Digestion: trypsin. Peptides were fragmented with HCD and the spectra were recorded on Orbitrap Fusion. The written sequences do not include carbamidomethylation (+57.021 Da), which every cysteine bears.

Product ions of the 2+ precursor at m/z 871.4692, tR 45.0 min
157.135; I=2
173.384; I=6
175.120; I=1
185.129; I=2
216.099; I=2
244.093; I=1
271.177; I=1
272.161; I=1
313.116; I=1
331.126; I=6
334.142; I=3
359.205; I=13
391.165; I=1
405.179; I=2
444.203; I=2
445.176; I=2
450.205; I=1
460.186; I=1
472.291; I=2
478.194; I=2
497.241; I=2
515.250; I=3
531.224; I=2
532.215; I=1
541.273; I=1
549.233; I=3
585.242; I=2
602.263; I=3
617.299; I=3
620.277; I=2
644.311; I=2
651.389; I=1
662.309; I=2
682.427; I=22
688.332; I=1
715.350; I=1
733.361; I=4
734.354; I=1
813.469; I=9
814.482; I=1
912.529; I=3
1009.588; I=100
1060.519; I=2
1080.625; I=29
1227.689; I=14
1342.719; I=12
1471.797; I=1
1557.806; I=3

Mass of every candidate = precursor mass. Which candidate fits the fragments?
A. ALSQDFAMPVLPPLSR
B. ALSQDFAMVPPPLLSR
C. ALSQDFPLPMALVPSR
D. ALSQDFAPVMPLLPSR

Choose D, ALSQDFAPVMPLLPSR. For the b and y ions, the match counts are 14 for A, 13 for B, 10 for C and 17 for D.

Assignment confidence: 99%
Assignments: 157.135 a(2), 175.120 y(1), 185.129 b(2), 216.099 internal-SQ, 244.093 internal-QD, 272.161 b(3), 313.116 internal-SQD-H2O, 331.126 internal-SQD, 334.142 internal-DFA, 359.205 y(3), 391.165 internal-QDF, 472.291 y(4), 478.194 internal-SQDF, 497.241 b(5)-H2O, 515.250 b(5), 644.311 b(6)-H2O, 651.389 internal-PVMPLL, 662.309 b(6), 682.427 y(6), 715.350 b(7)-H2O, 733.361 b(7), 813.469 y(7), 912.529 y(8), 1009.588 y(9), 1060.519 b(10), 1080.625 y(10), 1227.689 y(11), 1342.719 y(12), 1557.806 y(14)